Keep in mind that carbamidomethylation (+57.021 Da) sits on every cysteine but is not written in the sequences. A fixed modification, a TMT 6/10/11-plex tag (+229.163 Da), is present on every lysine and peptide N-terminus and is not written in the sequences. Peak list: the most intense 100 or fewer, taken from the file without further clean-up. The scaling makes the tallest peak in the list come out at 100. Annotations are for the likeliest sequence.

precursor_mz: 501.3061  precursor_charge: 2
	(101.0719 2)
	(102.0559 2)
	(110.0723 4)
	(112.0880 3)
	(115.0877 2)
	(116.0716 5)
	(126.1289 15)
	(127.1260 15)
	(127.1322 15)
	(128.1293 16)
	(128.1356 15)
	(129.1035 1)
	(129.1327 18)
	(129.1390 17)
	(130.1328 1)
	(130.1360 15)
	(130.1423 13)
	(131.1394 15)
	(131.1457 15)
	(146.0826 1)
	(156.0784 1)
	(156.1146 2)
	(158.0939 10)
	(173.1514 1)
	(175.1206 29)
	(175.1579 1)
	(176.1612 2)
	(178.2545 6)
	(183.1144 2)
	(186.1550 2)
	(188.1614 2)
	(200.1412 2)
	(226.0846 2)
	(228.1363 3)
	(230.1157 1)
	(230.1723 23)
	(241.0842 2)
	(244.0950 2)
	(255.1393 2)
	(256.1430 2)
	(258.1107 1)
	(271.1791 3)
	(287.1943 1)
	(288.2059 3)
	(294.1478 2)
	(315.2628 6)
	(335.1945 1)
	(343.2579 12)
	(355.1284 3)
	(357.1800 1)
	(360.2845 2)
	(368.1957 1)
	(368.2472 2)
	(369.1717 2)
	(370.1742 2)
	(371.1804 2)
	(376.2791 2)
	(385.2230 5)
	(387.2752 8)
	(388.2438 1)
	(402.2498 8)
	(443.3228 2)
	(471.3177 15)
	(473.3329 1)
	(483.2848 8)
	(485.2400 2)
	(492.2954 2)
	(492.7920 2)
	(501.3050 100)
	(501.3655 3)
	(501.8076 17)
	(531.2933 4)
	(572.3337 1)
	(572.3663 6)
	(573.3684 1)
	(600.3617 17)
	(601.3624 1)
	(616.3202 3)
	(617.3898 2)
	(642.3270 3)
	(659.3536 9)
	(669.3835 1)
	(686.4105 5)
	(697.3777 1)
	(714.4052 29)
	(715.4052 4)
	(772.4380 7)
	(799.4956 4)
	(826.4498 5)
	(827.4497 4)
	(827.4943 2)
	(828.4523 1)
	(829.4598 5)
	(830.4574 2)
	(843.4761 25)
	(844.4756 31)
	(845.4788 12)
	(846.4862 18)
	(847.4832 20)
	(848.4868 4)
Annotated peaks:
102.0559: imm. E
112.0880: imm. R-NH3
126.1289: reporter ion
127.1260: reporter ion
127.1322: reporter ion
128.1293: reporter ion
128.1356: reporter ion
129.1327: reporter ion
129.1390: reporter ion
130.1328: reporter ion
130.1360: reporter ion
130.1423: reporter ion
131.1394: reporter ion
131.1457: reporter ion
158.0939: y1-NH3
175.1206: y1
230.1723: cleaved tag
258.1107: int GAE
271.1791: y2-NH3
288.2059: y2
315.2628: a1
343.2579: b1
357.1800: int ENL
385.2230: y3-NH3
402.2498: y3
443.3228: a3
471.3177: b3
492.2954: precursor-H2O^2
492.7920: precursor-NH3^2
501.3050: precursor^2
501.8076: precursor^2 isotope
531.2933: y4
572.3663: a4
573.3684: a4 isotope
600.3617: b4
601.3624: b4 isotope
642.3270: y6-NH3
659.3536: y6
686.4105: a5
697.3777: b5-NH3
714.4052: b5
715.4052: b5 isotope
799.4956: a6
827.4943: b6
Top candidate: LGAENLR
Assignment confidence: low, 45%
Other contenders: LGAELNR, very low, 5%

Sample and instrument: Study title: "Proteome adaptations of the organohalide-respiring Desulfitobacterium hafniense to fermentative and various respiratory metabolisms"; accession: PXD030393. Species of origin: Desulfitobacterium hafniense DCB-2. Recorded for this sample: strain: DCB-2; material: cells; extract: OFF-Gel peptide fraction; fraction: 08. The enzyme used for digestion was trypsin. Note that the data were acquired on Orbitrap Fusion Lumos with HCD fragmentation.